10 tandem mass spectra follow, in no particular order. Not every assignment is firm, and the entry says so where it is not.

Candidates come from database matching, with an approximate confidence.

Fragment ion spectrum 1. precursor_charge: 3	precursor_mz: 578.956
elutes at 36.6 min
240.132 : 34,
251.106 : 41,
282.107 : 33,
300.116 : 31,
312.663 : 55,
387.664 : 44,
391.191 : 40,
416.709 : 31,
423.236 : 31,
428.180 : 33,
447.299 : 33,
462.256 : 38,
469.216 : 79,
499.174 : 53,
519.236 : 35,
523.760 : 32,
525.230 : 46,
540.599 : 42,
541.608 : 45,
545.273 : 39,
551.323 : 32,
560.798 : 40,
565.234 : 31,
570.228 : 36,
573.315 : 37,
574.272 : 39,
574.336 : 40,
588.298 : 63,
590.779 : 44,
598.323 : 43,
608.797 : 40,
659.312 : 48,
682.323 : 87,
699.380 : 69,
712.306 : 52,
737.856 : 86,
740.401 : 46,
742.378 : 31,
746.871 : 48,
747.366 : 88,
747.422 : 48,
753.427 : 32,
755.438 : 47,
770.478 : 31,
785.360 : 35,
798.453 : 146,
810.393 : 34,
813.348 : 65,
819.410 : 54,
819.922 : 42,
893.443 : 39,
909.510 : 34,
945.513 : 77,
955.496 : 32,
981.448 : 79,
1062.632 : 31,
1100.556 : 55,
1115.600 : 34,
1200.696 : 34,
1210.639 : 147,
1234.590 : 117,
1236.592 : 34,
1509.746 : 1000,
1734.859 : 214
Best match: PQPSDQHFTSVVHQK (less likely, 35%)
Precursor neutral mass: 1733.846 Da
Matched peaks: 798.453 [y7]; 945.513 [y8]; 1210.639 [y10]; 1509.746 [y13]; 819.410 [y14(2+)]; 525.230 [b5]; 469.216 [b8(2+)]; 746.871 [y13-NH3(2+)]; 810.393 [y14-H2O(2+)]; 1734.859 [precursor]; 423.236 [int SVVH]; 428.180 [int QPSD]; 712.306 [int PSDQHF]

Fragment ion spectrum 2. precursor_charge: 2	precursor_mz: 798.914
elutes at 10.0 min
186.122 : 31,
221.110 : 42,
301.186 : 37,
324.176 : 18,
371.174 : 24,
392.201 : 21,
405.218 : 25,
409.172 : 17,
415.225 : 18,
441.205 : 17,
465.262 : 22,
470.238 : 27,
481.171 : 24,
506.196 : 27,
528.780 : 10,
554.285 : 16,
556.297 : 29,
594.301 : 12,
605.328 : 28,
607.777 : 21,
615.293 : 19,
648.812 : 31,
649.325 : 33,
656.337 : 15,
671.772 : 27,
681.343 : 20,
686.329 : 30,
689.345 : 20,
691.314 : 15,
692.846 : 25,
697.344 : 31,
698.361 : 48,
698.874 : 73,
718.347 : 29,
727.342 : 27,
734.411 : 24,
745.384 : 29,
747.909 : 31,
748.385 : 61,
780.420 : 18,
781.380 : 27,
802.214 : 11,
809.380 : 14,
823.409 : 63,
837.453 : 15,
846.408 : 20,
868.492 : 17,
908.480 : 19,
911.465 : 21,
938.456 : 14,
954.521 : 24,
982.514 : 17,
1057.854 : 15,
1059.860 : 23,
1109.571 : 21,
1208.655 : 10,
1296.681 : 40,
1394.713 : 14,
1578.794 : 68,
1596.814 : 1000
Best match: TTWVTK[Carbamidomethyl]HAAENPGK (more likely than not, 70%)
Precursor neutral mass: 1595.813 Da
Matched peaks: 301.186 [y3]; 415.225 [y4]; 823.409 [y8]; 1109.571 [y10]; 1208.655 [y11]; 1394.713 [y12]; 748.385 [y13(2+)]; 911.465 [b7]; 982.514 [b8]; 648.812 [b11(2+)]; 697.344 [b12(2+)]; 186.122 [y2-H2O]; 689.345 [y12-NH3(2+)]; 371.174 [b3-H2O]; 470.238 [b4-H2O]; 1596.814 [precursor]

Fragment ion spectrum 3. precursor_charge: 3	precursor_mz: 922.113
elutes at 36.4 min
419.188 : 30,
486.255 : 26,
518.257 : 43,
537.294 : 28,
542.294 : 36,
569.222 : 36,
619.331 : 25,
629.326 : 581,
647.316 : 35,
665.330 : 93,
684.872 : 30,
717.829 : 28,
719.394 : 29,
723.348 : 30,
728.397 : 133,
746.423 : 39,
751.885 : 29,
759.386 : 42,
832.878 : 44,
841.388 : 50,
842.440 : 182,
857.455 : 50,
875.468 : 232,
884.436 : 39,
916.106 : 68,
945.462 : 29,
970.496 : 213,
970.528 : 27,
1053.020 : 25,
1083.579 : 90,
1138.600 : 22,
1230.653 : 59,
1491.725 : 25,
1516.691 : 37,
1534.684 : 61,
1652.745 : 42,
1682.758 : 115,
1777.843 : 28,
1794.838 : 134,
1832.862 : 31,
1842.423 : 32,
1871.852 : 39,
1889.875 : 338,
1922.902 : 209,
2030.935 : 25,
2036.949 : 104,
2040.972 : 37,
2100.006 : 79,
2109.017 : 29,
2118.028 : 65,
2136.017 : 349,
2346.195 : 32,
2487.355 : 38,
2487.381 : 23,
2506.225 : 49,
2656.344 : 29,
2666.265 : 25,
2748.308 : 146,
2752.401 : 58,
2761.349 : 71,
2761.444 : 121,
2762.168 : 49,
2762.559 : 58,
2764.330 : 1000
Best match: EKPYFPIPE[Carbamidomethyl]DC[Carbamidomethyl]TFIQNVPLEDR (about even, 45%); alternatively EKPYFPIPED[Carbamidomethyl]C[Carbamidomethyl]TFIQNVPLEDR (less likely, 30%)
Positional isomers that this scan does not fully resolve.
Precursor neutral mass: 2763.317 Da
Matched peaks for the leading candidate: 419.188 [y3]; 629.326 [y5]; 728.397 [y6]; 842.440 [y7]; 970.496 [y8]; 1083.579 [y9]; 542.294 [y9(2+)]; 1230.653 [y10]; 1491.725 [y12]; 1889.875 [y15]; 2100.006 [y17]; 518.257 [b4]; 665.330 [b5]; 875.468 [b7]; 1534.684 [b12]; 841.388 [b13(2+)]; 1794.838 [b14]; 1922.902 [b15]; 2036.949 [b16]; 2136.017 [b17]; 1871.852 [y15-H2O]; 647.316 [b5-H2O]; 857.455 [b7-H2O]; 1516.691 [b12-H2O]; 832.878 [b13-NH3(2+)]; 916.106 [precursor-H2O(3+)]; 2764.330 [precursor]

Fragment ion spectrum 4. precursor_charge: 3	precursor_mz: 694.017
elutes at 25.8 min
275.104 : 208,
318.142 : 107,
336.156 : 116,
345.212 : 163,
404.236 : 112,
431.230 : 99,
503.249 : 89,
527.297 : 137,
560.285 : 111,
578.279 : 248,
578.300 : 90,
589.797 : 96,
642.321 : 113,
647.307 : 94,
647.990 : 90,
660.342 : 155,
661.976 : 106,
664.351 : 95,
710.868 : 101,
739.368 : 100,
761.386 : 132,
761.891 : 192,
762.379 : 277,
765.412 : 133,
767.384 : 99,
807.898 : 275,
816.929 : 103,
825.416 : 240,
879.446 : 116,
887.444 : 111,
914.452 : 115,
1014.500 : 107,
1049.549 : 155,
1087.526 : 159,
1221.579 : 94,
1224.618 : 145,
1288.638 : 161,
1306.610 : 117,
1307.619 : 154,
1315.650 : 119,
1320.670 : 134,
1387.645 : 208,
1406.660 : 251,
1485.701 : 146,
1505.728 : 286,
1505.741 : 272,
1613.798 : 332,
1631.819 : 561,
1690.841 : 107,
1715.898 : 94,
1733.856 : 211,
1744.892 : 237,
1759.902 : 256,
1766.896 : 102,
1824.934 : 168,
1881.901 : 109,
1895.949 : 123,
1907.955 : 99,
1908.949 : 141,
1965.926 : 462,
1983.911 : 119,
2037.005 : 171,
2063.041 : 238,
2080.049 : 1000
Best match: AT[Dehydrated]YIQTIEEGINTHTHAAK (about even, 55%)
Precursor neutral mass: 2079.029 Da
Matched peaks: 527.297 [y5]; 664.351 [y6]; 765.412 [y7]; 879.446 [y8]; 1049.549 [y10]; 589.797 [y11(2+)]; 1307.619 [y12]; 710.868 [y13(2+)]; 761.386 [y14(2+)]; 825.416 [y15(2+)]; 318.142 [b3]; 431.230 [b4]; 660.342 [b6]; 1315.650 [b12]; 1631.819 [y15-H2O]; 1744.892 [y16-H2O]; 1907.955 [y17-H2O]; 1908.949 [y17-NH3]; 642.321 [b6-H2O]; 887.444 [b16-H2O(2+)]; 2080.049 [precursor]; 761.891 [y14(2+) isotope]

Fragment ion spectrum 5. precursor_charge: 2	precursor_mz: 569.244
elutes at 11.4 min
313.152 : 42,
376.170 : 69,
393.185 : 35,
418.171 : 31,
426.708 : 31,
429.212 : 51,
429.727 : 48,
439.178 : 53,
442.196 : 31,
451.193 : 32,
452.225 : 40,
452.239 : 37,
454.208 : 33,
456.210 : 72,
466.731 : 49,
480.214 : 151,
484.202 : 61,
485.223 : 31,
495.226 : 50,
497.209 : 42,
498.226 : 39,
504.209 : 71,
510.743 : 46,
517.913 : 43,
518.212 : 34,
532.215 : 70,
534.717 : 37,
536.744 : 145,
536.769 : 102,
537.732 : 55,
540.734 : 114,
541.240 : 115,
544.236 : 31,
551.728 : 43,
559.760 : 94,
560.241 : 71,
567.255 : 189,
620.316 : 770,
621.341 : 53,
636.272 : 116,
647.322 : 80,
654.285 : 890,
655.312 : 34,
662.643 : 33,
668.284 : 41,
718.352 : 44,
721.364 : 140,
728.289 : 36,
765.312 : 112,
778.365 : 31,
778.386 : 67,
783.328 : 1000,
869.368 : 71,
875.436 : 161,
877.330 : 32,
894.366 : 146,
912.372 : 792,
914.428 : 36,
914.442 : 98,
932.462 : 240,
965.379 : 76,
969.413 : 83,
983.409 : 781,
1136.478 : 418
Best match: GPAEESSSW[Dioxidation]R (highly likely, 90%)
Cleavages seen: 7 of 9
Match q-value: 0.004
Precursor neutral mass: 1136.473 Da
Order not shown by the fragments: W9-R10
Matched peaks: 393.185 [y2]; 567.255 [y4]; 654.285 [y5]; 783.328 [y6]; 912.372 [y7]; 983.409 [y8]; 540.734 [y9(2+)]; 484.202 [b5]; 636.272 [y5-H2O]; 765.312 [y6-H2O]; 894.366 [y7-H2O]; 532.215 [y9-NH3(2+)]; 456.210 [a5]; 560.241 [precursor-H2O(2+)]; 541.240 [y9(2+) isotope]

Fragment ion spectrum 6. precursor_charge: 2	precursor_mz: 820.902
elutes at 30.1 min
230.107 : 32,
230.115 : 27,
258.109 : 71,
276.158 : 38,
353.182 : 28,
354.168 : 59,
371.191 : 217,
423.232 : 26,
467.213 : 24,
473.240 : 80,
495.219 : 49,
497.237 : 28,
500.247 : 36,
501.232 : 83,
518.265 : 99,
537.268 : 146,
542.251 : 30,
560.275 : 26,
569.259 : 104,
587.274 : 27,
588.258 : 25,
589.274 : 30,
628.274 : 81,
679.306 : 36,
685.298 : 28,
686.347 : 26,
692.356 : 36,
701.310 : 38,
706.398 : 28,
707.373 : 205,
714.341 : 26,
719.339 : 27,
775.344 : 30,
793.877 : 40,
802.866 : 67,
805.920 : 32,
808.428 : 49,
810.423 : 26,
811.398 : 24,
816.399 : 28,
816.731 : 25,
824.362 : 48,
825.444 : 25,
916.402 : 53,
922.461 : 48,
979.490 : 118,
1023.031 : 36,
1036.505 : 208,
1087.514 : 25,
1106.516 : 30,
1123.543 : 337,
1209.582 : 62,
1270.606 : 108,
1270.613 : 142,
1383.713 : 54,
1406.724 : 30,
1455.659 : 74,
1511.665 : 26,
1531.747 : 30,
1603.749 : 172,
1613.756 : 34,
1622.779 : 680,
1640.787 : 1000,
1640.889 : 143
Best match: QELFSGGNTGINFEK (almost certain, 99%)
Cleavages seen: 11 of 14
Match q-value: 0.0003
Precursor neutral mass: 1639.789 Da
Order not shown by the fragments: Q1-E2, G10-I11, E14-K15
Matched peaks: 276.158 [y2]; 423.232 [y3]; 537.268 [y4]; 707.373 [y6]; 808.428 [y7]; 922.461 [y8]; 979.490 [y9]; 1036.505 [y10]; 1123.543 [y11]; 1270.606 [y12]; 1383.713 [y13]; 692.356 [y13(2+)]; 258.109 [b2]; 371.191 [b3]; 518.265 [b4]; 719.339 [b7]; 1106.516 [y11-NH3]; 353.182 [b3-H2O]; 354.168 [b3-NH3]; 500.247 [b4-H2O]; 501.232 [b4-NH3]; 587.274 [b5-H2O]; 588.258 [b5-NH3]; 916.402 [b9-H2O]; 1087.514 [b11-NH3]; 230.115 [a2]

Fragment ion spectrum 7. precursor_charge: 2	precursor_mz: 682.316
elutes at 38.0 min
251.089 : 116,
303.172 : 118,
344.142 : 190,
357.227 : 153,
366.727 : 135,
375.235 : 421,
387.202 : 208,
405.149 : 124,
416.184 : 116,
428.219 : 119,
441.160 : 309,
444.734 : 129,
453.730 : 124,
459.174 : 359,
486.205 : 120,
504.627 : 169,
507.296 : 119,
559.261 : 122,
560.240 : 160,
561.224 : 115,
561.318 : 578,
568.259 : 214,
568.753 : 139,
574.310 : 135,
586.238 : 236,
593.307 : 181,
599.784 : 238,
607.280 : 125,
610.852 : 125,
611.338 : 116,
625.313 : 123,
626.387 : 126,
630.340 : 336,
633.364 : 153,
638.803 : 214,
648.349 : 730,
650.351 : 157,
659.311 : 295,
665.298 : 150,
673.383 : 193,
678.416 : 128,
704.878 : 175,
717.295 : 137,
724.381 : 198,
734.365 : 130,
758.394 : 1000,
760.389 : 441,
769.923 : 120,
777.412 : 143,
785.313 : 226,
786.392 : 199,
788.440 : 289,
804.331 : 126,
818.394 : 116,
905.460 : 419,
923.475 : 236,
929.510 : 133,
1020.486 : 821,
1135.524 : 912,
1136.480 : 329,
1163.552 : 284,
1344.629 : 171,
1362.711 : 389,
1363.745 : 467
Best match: DLDDFQS[Dehydrated]WLSR (more likely than not, 75%)
Precursor neutral mass: 1362.617 Da
Matched peaks: 375.235 [y3]; 561.318 [y4]; 630.340 [y5]; 758.394 [y6]; 905.460 [y7]; 1020.486 [y8]; 1135.524 [y9]; 568.259 [y9(2+)]; 344.142 [b3]; 459.174 [b4]; 357.227 [y3-H2O]; 559.261 [y9-H2O(2+)]; 441.160 [b4-H2O]; 785.313 [b7-H2O]; 387.202 [int WLS]

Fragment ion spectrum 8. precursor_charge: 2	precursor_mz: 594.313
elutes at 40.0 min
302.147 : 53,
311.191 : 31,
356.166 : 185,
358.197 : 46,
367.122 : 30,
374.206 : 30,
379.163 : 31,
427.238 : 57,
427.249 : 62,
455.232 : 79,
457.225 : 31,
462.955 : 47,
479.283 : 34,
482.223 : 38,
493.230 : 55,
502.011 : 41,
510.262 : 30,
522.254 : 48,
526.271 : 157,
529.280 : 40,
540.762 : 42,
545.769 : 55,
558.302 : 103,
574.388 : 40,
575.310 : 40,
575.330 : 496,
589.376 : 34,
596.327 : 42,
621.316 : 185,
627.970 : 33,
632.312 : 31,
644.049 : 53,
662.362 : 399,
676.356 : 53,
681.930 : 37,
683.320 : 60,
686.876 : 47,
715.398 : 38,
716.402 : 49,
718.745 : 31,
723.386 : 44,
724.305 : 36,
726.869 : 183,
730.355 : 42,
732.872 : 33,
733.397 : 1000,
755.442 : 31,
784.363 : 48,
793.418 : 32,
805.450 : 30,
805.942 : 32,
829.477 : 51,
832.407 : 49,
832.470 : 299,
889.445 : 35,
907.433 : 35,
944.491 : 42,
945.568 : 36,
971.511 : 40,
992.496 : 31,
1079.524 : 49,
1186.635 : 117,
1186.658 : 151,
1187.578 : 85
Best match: C[Pyro-carbamidomethyl]VLVASPGFVR (more likely than not, 70%)
Precursor neutral mass: 1186.611 Da
Matched peaks: 575.330 [y5]; 662.362 [y6]; 733.397 [y7]; 832.470 [y8]; 356.166 [b3]; 455.232 [b4]; 526.271 [b5]; 558.302 [y5-NH3]; 715.398 [y7-H2O]; 358.197 [y7-H2O(2+)]; 427.238 [a4]

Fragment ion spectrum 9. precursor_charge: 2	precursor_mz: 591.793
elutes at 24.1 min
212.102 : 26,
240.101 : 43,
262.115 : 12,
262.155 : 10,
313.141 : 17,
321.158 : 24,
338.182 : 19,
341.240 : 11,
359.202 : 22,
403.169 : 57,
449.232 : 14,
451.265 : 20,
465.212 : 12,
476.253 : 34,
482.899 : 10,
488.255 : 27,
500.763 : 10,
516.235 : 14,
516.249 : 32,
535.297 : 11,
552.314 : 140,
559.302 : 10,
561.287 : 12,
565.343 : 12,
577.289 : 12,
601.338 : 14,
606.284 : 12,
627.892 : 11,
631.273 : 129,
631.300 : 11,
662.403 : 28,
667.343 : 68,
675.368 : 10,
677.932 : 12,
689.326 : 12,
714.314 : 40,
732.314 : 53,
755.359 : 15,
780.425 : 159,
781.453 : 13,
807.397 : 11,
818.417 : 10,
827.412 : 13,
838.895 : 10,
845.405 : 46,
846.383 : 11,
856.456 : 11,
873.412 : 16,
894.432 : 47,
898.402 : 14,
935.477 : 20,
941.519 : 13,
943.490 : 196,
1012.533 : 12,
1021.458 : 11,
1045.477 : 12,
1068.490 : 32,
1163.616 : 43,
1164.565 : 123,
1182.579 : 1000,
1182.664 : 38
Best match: QE[Dehydrated]YLDTLYR (highly likely, 90%)
Cleavages seen: 6 of 8
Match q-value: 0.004
Precursor neutral mass: 1181.571 Da
Order not shown by the fragments: Q1-E2, Y8-R9
Matched peaks: 338.182 [y2]; 451.265 [y3]; 552.314 [y4]; 667.343 [y5]; 780.425 [y6]; 943.490 [y7]; 240.101 [b2]; 516.249 [b4]; 631.273 [b5]; 732.314 [b6]; 845.405 [b7]; 321.158 [y2-NH3]; 714.314 [b6-H2O]; 212.102 [a2]; 1182.579 [precursor]

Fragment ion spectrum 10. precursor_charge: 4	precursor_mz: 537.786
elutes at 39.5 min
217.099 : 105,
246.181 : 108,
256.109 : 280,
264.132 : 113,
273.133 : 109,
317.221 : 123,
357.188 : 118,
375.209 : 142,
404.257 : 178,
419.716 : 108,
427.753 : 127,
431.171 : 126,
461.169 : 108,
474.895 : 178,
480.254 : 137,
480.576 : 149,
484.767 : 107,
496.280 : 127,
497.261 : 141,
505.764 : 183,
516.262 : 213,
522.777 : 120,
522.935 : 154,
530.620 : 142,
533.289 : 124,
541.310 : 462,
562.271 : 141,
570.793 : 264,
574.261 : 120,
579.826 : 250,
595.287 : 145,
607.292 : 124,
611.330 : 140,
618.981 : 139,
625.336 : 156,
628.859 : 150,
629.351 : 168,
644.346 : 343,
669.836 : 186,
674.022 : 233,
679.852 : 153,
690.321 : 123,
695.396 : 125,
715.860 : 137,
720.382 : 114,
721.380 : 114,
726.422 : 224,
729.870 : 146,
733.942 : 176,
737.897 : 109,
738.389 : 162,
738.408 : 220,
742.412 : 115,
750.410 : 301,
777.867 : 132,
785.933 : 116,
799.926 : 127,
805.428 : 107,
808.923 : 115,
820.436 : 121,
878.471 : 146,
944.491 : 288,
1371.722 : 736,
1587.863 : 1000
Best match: LFNWIVDH[Carbamidomethyl]VNQALHSAVK (less likely, 30%); alternatively LFNWIVD[Carbamidomethyl]HVNQALHSAVK (less likely, 5%)
Positional isomers that this scan does not fully resolve.
Precursor neutral mass: 2147.115 Da
Matched peaks for the leading candidate: 246.181 [y2]; 317.221 [y3]; 404.257 [y4]; 541.310 [y5]; 737.897 [y13(2+)]; 1587.863 [y14]; 944.491 [y16(2+)]; 375.209 [b3]; 679.852 [y12-NH3(2+)]; 785.933 [y14-NH3(2+)]; 878.471 [y15-H2O(2+)]; 357.188 [b3-H2O]; 533.289 [precursor-H2O(4+)]

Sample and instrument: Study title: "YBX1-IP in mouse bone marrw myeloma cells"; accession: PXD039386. The sample was obtained from Mus musculus. The sample: material: bone marrow myeloma cells; treatment: immunoprecipitation with anti-YBX1 antibody; extract: YBX1 immunoprecipitate, in-gel trypsin digest. Proteins were digested with trypsin. Instrument = Q Exactive HF; fragmentation = CID.